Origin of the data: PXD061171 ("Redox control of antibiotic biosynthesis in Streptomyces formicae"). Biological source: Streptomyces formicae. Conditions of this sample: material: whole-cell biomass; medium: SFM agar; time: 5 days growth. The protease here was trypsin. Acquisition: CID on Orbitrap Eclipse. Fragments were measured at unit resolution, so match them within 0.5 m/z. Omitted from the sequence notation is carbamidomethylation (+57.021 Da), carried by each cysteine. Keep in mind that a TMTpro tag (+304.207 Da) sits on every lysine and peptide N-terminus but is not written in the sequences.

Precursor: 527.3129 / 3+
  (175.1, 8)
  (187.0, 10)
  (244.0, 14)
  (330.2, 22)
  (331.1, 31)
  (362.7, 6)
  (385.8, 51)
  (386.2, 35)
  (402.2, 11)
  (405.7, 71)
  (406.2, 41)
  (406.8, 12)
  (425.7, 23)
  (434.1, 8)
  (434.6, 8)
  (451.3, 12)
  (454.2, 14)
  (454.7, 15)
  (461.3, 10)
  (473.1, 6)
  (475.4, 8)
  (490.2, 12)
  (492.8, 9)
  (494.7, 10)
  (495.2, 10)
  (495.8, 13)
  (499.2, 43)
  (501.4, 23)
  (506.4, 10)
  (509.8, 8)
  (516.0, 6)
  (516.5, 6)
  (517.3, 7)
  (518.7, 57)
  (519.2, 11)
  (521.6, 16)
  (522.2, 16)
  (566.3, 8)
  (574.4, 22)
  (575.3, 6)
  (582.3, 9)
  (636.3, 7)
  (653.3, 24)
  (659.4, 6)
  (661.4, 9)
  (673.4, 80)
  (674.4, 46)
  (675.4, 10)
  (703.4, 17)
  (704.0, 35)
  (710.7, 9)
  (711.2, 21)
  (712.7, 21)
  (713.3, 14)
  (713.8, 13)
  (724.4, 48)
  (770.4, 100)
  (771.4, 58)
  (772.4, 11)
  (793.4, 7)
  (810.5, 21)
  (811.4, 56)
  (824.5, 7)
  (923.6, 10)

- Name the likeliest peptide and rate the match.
  1. VAVVHPGVNLDR (very strong)

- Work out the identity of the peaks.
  [(770.4, "y(7)"), (673.4, "b(4) or y(6)"), (405.7, "b(5)++"), (771.4, "y(7) M+1"), (385.8, "y(7)++"), (574.4, "b(3)"), (810.5, "b(5)"), (703.4, "b(11)++"), (521.6, "precursor-H2O+++"), (454.2, "y(8)++ or b(6)++"), (175.1, "y(1)"), (475.4, "b(2)"), (517.3, "y(4)"), (575.3, "b(3) M+1")]

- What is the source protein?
  D-inositol-3-phosphate glycosyltransferase (mshA, A0A291QBA6), residues 219 to 230.

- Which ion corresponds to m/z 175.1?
  m/z 175.1 is y(1): the last residue (R), charge 1+.

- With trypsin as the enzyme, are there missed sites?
  Zero.